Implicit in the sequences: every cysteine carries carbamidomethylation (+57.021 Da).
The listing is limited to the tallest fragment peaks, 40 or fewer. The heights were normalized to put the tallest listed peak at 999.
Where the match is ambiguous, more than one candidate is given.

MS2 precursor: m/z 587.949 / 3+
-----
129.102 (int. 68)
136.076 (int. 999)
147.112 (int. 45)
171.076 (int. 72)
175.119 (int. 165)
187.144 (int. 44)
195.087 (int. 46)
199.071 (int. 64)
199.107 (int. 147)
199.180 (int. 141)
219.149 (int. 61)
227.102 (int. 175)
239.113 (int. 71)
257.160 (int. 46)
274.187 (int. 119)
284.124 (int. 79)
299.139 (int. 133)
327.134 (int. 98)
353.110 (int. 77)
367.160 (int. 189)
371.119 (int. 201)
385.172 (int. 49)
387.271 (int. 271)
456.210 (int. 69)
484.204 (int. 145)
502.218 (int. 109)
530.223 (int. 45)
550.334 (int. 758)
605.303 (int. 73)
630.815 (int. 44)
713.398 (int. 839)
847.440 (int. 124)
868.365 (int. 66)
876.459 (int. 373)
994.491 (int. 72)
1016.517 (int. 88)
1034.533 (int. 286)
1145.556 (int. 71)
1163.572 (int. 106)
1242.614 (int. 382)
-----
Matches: {"ESN(deam)GLPEGTYYYIVR": "95%"}
Modified residues: deamidation on N3 | Molecular formula: C80H116N18O27 | Theoretical neutral mass: 1760.8257 Da | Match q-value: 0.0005 | Measured neutral mass: 1760.825 Da | Order not fixed by the main ion series: E1-L5, G8-T9
Assigned peaks: 136.076 imm. Y, 175.119 y1, 199.071 b2-18, 199.107 internal-PE-28, 227.102 internal-PE, 257.160 y2-17, 274.187 y2, 284.124 internal-PEG, 299.139 internal-YY-28, 327.134 internal-YY, 371.119 b4-18, 385.172 internal-PEGT, 387.271 y3, 484.204 b5-18, 502.218 b5, 550.334 y4, 630.815 y10^2, 713.398 y5, 868.365 b9-18, 876.459 y6, 1016.517 y8-18, 1034.533 y8, 1145.556 y9-18, 1163.572 y9, 1242.614 y10-18

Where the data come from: In terms of species, the sample is from Flavobacterium johnsoniae. Conditions of this sample: strain: CJ1827 (streptomycin-resistant derivative of ATCC 17061); material: cell lysate; medium: Casitone Yeast Extract (CYE); extract: anti-GFP co-immunoprecipitation after DSSO cross-linking. Peptides were generated by digestion with trypsin. Acquisition instrument: Q Exactive Plus. The software merged each recognised isotope cluster into one peak at charge 1.